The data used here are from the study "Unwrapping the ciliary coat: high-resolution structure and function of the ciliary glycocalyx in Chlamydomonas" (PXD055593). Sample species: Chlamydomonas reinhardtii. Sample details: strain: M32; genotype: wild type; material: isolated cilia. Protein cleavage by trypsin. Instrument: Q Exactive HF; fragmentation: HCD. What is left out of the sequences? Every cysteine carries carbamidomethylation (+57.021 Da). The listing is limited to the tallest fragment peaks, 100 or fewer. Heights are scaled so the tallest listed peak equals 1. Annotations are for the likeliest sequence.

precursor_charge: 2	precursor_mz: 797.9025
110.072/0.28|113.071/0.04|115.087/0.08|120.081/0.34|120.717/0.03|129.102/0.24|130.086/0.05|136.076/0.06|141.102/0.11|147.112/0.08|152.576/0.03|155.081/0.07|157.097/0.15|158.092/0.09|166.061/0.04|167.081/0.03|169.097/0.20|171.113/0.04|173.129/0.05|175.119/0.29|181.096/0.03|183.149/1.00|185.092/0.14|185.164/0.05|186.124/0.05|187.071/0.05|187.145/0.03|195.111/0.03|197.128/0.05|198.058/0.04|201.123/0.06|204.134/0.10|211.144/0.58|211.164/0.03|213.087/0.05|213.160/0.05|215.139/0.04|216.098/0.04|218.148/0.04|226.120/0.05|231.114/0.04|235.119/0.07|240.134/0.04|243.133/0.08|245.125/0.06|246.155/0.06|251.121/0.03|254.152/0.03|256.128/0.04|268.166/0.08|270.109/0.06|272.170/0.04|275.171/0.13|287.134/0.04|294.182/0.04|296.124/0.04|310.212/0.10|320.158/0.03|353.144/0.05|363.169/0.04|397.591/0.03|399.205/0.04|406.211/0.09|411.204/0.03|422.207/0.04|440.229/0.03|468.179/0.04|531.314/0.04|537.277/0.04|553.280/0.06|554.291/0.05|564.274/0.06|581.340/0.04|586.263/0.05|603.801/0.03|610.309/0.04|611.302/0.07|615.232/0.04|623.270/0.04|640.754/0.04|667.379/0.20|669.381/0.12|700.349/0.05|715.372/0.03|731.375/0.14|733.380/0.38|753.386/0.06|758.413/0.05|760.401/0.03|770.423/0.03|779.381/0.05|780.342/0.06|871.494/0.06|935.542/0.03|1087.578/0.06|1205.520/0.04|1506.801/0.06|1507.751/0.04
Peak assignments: y1 = 147.11, y2 = 204.13, y3 = 275.17, y4 = 406.21, y5 = 553.28, y6 = 700.35, b2 = 211.14, b3 = 310.21, y1-H2O = 129.10, y1-NH3 = 130.09, y2-H2O = 186.12, a2 = 183.15, internal-TGP = 256.13, internal-GPD = 270.11, F immonium = 120.08
Leading candidate: PIVTGPDTNFFMAGK
How sure: firm
Mods: none; Elemental formula: C73H111N17O21S; Calculated monoisotopic mass: 1593.7861 Da; Mass error: +2.7 ppm; Backbone bonds with an ion: 8 of 14; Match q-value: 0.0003